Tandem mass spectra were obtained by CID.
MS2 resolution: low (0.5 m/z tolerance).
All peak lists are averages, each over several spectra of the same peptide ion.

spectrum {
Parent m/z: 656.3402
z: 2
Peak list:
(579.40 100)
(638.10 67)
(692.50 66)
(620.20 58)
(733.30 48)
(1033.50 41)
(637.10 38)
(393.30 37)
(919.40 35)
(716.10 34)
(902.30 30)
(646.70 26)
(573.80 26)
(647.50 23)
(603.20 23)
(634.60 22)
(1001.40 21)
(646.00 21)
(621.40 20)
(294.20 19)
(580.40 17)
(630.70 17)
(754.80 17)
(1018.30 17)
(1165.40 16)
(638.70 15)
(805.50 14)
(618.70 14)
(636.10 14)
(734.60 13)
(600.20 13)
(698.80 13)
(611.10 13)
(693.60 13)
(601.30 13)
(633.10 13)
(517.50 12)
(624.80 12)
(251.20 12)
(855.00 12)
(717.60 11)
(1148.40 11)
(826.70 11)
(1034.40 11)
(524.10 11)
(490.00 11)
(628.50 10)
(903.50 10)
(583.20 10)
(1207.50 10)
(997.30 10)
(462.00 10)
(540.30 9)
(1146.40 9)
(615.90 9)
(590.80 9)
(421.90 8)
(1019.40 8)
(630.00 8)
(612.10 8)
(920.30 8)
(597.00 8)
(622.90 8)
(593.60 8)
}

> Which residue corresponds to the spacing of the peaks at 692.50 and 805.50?
Delta = 113.00; match: leucine or isoleucine (L/I) (residue mass 113.08).

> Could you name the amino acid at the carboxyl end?
Lysine, K.

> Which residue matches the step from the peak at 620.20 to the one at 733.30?
A difference of 113.10 is observed; it matches leucine or isoleucine (L/I), residue mass 113.08.

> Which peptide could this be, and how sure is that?
DYNNLLWVFK
Estimated probability: 99%

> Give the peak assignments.
251.20	a2
294.20	y2
393.30	y3
490.00	b4-NH3
517.50	y8(2+)
579.40	y4
580.40	y4 13C
603.20	b5-NH3
620.20	b5
692.50	y5
693.60	y5 13C
733.30	b6
805.50	y6
919.40	y7 or b7
1001.40	b8-NH3
1018.30	b8
1019.40	b8 13C
1033.50	y8
1034.40	y8 13C
1165.40	b9

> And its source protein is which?
AdoMet-dependent rRNA methyltransferase spb1 (spb1, O42832), residues 164 to 173.